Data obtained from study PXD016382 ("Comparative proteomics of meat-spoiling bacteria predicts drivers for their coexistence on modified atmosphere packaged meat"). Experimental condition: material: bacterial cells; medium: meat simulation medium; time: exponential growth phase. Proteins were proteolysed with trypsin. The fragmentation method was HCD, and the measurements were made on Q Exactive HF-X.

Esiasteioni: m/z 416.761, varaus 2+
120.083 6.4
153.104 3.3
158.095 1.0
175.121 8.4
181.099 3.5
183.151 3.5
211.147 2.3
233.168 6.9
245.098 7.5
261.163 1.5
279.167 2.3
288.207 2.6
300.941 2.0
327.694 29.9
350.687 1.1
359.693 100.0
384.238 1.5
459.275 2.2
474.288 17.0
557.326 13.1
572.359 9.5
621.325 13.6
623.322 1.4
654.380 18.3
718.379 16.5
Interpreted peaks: {"175.121": "y1 +R", "459.275": "y4 +NVA", "572.359": "y5 +L", "261.163": "b2 +FI", "158.095": "y1-NH3", "233.168": "a2", "120.083": "imm(F)"}
Match: FILNVAR (moderate, 80%); alternatively FINGILR (very weak, 10%)
The evidence is split between these peptides.